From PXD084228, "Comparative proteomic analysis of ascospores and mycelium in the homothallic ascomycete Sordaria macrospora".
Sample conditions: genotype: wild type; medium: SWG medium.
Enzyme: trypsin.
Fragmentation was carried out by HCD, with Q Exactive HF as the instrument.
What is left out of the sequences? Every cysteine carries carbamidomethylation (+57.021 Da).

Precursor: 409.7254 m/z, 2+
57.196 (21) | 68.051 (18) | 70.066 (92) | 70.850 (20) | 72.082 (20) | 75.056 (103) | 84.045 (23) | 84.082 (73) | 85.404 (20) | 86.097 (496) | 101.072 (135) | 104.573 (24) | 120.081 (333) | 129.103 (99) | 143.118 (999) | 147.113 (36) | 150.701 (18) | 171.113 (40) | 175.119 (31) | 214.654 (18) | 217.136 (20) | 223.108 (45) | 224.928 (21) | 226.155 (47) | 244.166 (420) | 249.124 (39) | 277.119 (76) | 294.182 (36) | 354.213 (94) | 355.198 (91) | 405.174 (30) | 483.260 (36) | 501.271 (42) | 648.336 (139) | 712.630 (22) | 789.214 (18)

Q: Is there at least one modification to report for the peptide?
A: No, nothing to report.

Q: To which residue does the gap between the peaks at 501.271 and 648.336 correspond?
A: The gap amounts to 147.065; the matching residue is phenylalanine (F) at residue mass 147.068.

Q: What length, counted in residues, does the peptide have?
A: It has 7 residues.

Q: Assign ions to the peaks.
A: 70.07 -> imm. P | 84.05 -> imm. E-H2O | 84.08 -> imm. K-NH3 | 86.10 -> imm. L/I | 101.07 -> imm. Q | 120.08 -> imm. F | 129.10 -> y1-H2O | 143.12 -> a2 | 147.11 -> y1 | 171.11 -> b2 | 226.16 -> y2-H2O | 244.17 -> y2 | 249.12 -> internal FE-CO | 277.12 -> internal FE | 354.21 -> y3-H2O | 355.20 -> y3-NH3 | 483.26 -> y4-H2O | 501.27 -> y4 | 648.34 -> y5

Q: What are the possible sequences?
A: GIFEQPK
Confidence: 0.90